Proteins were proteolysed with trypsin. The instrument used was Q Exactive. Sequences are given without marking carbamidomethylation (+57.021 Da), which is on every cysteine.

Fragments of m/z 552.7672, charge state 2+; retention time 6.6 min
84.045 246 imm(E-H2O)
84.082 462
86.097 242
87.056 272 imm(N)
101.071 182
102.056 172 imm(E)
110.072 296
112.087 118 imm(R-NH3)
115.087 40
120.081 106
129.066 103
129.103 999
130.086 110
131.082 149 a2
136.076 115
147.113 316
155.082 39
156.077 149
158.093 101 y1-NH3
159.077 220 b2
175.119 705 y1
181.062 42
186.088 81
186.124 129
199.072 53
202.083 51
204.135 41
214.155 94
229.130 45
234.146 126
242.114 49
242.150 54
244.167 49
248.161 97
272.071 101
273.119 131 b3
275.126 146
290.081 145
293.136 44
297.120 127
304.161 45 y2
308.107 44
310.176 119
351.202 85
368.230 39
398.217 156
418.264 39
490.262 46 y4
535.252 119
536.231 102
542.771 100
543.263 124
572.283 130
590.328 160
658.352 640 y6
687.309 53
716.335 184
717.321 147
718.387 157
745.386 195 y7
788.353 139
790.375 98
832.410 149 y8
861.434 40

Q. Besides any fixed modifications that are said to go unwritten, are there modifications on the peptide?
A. No.

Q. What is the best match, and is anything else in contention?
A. TGNSSPASVER
Conf.: confident, 99%
Alternative assignments: nothing close

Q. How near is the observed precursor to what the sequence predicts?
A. Calculated m/z: 552.7676; error: -0.8 ppm.

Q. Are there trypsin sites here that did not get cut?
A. No missed cleavages.

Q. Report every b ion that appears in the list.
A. b2 and b3.

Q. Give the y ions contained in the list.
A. y1, y2, y4, y6, y7 and y8.